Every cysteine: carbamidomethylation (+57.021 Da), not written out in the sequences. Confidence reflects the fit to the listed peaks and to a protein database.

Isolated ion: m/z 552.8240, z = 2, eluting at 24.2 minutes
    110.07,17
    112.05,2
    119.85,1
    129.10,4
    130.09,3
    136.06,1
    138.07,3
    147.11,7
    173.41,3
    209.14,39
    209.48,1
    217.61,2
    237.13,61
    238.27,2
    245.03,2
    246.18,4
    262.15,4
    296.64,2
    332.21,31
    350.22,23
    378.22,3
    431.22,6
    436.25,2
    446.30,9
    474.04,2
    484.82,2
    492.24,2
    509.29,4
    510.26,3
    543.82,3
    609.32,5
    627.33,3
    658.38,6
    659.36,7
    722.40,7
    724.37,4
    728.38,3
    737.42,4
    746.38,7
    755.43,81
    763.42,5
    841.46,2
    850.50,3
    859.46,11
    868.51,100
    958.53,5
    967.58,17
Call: HVLPPDSLVK, 0.99
Chemical formula: C51H85N13O14; Monoisotopic mass: 1103.6339 Da; Mass error: -0.4 ppm; Share of listed intensity explained: 87%; Precursor neutral mass: 1103.633 Da; Stretches of unproven order: P5-D6
Peak identities:
    110.07,17 imm. H
    112.05,2 ?
    119.85,1 ?
    129.10,4 y_1-18
    130.09,3 y_1-17
    136.06,1 ?
    138.07,3 ?
    147.11,7 y_1
    173.41,3 ?
    209.14,39 a_2
    209.48,1 ?
    217.61,2 ?
    237.13,61 b_2
    238.27,2 ?
    245.03,2 ?
    246.18,4 y_2
    262.15,4 ?
    296.64,2 ?
    332.21,31 b_3-18
    350.22,23 b_3
    378.22,3 y_7^2
    431.22,6 ?
    436.25,2 ?
    446.30,9 y_4
    474.04,2 ?
    484.82,2 ?
    492.24,2 ?
    509.29,4 ?
    510.26,3 internal-PPDSL
    543.82,3 prec-18^2
    609.32,5 internal-PPDSLV
    627.33,3 ?
    658.38,6 y_6
    659.36,7 ?
    722.40,7 ?
    724.37,4 ?
    728.38,3 b_7-18
    737.42,4 y_7-18
    746.38,7 b_7
    755.43,81 y_7
    763.42,5 ?
    841.46,2 b_8-18
    850.50,3 y_8-18
    859.46,11 b_8
    868.51,100 y_8
    958.53,5 b_9
    967.58,17 y_9

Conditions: Sample species: Ferrimicrobium acidiphilum DSM 19497. The sample: strain: DSM 19497; material: cells. The proteins had been digested by trypsin. These are HCD spectra acquired on Orbitrap Fusion.